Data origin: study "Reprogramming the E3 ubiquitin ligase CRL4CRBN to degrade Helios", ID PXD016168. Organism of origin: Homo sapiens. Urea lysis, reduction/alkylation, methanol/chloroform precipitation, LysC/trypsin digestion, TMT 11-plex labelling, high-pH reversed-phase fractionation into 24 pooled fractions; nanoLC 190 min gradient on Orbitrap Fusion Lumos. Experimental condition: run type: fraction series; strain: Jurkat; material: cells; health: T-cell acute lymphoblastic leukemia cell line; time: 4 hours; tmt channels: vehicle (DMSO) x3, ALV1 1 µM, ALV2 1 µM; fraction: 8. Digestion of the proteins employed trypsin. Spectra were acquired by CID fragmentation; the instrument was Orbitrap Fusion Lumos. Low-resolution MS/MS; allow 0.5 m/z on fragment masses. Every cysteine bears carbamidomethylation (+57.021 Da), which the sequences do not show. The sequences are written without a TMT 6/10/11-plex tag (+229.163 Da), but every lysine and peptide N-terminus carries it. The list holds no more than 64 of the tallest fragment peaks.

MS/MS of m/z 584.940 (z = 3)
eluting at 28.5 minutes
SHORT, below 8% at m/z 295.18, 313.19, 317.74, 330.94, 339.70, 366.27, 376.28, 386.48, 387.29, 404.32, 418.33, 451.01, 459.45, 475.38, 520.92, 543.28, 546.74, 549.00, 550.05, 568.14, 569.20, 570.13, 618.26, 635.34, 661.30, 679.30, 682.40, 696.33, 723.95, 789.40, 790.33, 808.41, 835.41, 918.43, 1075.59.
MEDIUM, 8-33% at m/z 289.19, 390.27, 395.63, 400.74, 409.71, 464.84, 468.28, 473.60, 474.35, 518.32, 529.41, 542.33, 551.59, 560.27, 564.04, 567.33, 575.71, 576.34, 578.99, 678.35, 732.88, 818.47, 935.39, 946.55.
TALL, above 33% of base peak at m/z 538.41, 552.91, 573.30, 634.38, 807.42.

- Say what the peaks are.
  m/z 289.19: y2 +NR
m/z 390.27: y3 +T
m/z 518.32: y4 +Q
m/z 678.35: y5 +C
m/z 339.70: y5^2+
m/z 807.42: y6 +E
m/z 404.32: y6^2+
m/z 935.39: y7 +Q
m/z 468.28: y7^2+
m/z 560.27: y9^2+ +PS
m/z 474.35: b2 +IM
m/z 634.38: b3 +C
m/z 818.47: b5 +PS
m/z 409.71: b5^2+
m/z 946.55: b6 +Q
m/z 473.60: b6^2+
m/z 1075.59: b7 +E
m/z 538.41: b7^2+
m/z 682.40: b9^2+ +CQ
m/z 732.88: b10^2+ +T
m/z 661.30: y5-17
m/z 789.40: y6-18
m/z 464.84: b6-18^2+
m/z 529.41: b7-18^2+
m/z 578.99: precursor-18^3+
m/z 475.38: b2 isotope
m/z 635.34: b3 isotope
m/z 679.30: y5 isotope
m/z 808.41: y6 isotope

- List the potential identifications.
  IMCPSQECQTNR
Confidence in the match: firm